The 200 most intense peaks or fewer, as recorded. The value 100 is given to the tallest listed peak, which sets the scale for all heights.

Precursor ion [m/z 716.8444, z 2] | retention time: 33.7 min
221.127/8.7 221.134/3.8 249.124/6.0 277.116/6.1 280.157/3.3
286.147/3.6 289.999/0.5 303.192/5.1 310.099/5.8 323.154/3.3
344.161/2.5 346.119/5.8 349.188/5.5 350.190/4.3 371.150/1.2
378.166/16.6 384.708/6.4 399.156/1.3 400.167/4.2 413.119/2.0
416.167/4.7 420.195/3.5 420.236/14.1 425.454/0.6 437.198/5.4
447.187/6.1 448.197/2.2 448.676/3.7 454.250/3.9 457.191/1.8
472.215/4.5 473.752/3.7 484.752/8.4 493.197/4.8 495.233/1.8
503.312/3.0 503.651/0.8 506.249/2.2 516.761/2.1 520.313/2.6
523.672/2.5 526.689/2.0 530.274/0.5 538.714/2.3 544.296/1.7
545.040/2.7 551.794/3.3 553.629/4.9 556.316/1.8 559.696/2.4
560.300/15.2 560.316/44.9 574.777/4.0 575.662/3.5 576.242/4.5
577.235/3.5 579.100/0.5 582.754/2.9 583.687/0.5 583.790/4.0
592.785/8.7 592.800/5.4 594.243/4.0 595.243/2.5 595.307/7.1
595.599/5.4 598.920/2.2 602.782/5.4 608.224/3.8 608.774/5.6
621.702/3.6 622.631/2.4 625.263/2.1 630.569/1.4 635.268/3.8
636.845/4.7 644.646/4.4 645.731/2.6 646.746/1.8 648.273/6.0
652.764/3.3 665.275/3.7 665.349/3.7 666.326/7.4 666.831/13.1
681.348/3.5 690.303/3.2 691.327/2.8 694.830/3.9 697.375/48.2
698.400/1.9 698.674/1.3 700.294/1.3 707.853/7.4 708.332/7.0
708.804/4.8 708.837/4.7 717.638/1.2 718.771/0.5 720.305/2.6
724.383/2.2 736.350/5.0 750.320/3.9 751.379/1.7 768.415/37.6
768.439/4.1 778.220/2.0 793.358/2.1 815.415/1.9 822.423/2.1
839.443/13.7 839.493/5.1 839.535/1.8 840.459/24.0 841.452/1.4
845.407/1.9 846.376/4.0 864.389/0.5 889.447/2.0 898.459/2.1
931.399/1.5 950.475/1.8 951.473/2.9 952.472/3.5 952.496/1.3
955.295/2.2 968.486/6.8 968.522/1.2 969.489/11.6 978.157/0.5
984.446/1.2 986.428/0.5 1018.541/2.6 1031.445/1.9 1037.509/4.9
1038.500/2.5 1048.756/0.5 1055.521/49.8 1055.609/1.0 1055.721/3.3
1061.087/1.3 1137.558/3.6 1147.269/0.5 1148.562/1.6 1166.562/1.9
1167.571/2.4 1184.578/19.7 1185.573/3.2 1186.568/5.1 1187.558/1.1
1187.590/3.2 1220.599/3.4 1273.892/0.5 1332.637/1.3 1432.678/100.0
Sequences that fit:
1. TFESEAAHGTVQR, high
Elemental formula: C60H93N19O22
Error: -0.0 ppm
Cleavages seen: 9 of 12
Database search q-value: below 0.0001
Source protein: Probable isocitrate dehydrogenase [NADP], mitochondrial (idp1, O14254)
Position in protein: 333-345
Species: Schizosaccharomyces pombe
Stretches of unproven order: G9-T10, V11-R13
Fragment matches:
- 560.316: y5
- 697.375: y6
- 349.188: y6++
- 768.415: y7
- 384.708: y7++
- 839.443: y8
- 420.236: y8++
- 968.486: y9
- 484.752: y9++
- 1055.521: y10
- 1184.578: y11
- 592.785: y11++
- 666.326: y12++
- 249.124: b2
- 378.166: b3
- 594.243: b5
- 665.275: b6
- 437.198: b8++
- 1031.445: b10
- 286.147: y2-NH3
- 751.379: y7-NH3
- 822.423: y8-NH3
- 950.475: y9-H2O
- 951.473: y9-NH3
- 1037.509: y10-H2O
- 1038.500: y10-NH3
- 1166.562: y11-H2O
- 583.790: y11-H2O++
- 447.187: b4-H2O
- 576.242: b5-H2O
- 221.127: a2
- 707.853: precursor-H2O++
- 708.332: precursor-NH3++
- 1432.678: precursor
- 493.197: int FESE
- 595.243: b5 isotope
- 708.837: precursor-NH3++ isotope
- 952.472: y9-NH3 isotope
- 1167.571: y11-H2O isotope
- 1185.573: y11 isotope

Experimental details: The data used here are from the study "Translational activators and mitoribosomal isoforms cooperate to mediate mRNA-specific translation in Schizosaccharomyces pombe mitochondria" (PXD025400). Derived from Schizosaccharomyces pombe 927. Sample conditions: material: mitochondria; extract: anti-cMyc immunoprecipitate. The digest was prepared with trypsin. Data were collected on timsTOF Pro.